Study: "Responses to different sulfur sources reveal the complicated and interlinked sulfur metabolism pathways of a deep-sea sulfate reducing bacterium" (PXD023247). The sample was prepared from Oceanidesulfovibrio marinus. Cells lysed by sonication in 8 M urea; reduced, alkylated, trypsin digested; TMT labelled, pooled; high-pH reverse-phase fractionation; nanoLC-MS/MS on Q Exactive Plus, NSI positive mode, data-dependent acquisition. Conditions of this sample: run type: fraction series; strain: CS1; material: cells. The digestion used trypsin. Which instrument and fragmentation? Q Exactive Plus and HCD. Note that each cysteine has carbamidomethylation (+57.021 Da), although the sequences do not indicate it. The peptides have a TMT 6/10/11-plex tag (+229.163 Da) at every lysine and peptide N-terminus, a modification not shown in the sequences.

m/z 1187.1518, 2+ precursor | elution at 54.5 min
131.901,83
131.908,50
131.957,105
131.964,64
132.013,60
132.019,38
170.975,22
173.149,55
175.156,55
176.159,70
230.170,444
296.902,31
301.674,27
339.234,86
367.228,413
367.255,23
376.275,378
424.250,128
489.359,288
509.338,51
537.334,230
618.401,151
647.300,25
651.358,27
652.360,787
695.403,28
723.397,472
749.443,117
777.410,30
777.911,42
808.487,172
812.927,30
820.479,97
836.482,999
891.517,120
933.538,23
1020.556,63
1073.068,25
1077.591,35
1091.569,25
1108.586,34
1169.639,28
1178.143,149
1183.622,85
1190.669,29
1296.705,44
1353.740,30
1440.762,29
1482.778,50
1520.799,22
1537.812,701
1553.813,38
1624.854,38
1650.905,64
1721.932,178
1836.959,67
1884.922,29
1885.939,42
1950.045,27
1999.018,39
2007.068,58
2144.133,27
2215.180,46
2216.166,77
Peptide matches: {"HGIDALPGSLYEAAMELK": "99%"}
Modified residues: only the fixed ones
Chemical formula: C101[13C]8H175N23[15N]2O31S
Matched intensity: 87%
Bonds covered: 16 of 17
Measured neutral mass: 2372.289 Da
Identified fragments: {"y1": 376.275, "y2": 489.359, "y3": 618.401, "y4": 749.443, "y5": 820.479, "y6": 891.517, "y7": 1020.556, "y8": 1183.622, "y9": 1296.705, "y11": 1440.762, "y12": 1537.812, "y13": 1650.905, "y14": 1721.932, "y15": 1836.959, "y16": 1950.045, "y17": 2007.068, "b1": 367.228, "b2": 424.250, "b3": 537.334, "b4": 652.360, "b5": 723.397, "b6": 836.482, "b7": 933.538, "b9": 1077.591, "b10": 1190.669, "b11": 1353.740, "b12": 1482.778, "b13": 1553.813, "b13²⁺": 777.410, "b14": 1624.854, "b14²⁺": 812.927, "b16": 1884.922, "a1": 339.234, "a3": 509.338, "a5": 695.403, "a6": 808.487, "p-H2O²⁺": 1178.143, "internal PGSLYE": 647.300, "cleaved tag": 230.170, "b13²⁺ M+1": 777.911, "b16 M+1": 1885.939}